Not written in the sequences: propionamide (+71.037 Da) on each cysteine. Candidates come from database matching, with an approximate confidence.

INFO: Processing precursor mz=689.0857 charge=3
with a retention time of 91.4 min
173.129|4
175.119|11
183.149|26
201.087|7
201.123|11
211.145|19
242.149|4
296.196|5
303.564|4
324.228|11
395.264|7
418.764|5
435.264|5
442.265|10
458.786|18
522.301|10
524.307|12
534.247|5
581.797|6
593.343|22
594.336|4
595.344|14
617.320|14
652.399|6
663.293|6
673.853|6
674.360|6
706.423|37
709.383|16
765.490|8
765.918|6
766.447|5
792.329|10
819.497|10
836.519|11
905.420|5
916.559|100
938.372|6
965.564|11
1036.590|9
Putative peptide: ISLQPILAEALPILASFLR
Conf.: 0.99
Could also be: nothing close
Calculated monoisotopic mass: 2064.2347 Da
Error: +0.3 ppm
Cleavages seen: 14 of 18
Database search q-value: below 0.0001
Neutral mass: 2064.235 Da
Order taken from the database: I1-S2, L3-Q4, P5-I6, F17-L18
Assigned peaks:
* 175.119 = y1
* 435.264 = y3
* 522.301 = y4
* 593.343 = y5
* 706.423 = y6
* 819.497 = y7
* 916.559 = y8
* 458.786 = y8++
* 201.123 = b2
* 442.265 = b4
* 652.399 = b6
* 765.490 = b7
* 836.519 = b8
* 965.564 = b9
* 1036.590 = b10
* 296.196 = b3-H2O
* 173.129 = a2
* 183.149 = internal-PI-CO
* 201.087 = internal-AE
* 211.145 = internal-PI
* 242.149 = internal-LQ
* 324.228 = internal-PIL
* 395.264 = internal-PILA
* 524.307 = internal-PILAE
* 595.344 = internal-PILAEA

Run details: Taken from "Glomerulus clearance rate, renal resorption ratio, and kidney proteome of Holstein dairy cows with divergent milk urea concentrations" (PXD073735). The sample comes from Bos taurus. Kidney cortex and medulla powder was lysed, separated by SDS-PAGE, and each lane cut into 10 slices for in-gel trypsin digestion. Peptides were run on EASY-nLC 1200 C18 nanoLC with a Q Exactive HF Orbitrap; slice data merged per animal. Experimental condition: strain: German Holstein; material: kidney cortex and medulla; medium: total mixed ration, 15% crude protein. Proteins were digested with trypsin. Note that the instrument was Q Exactive HF.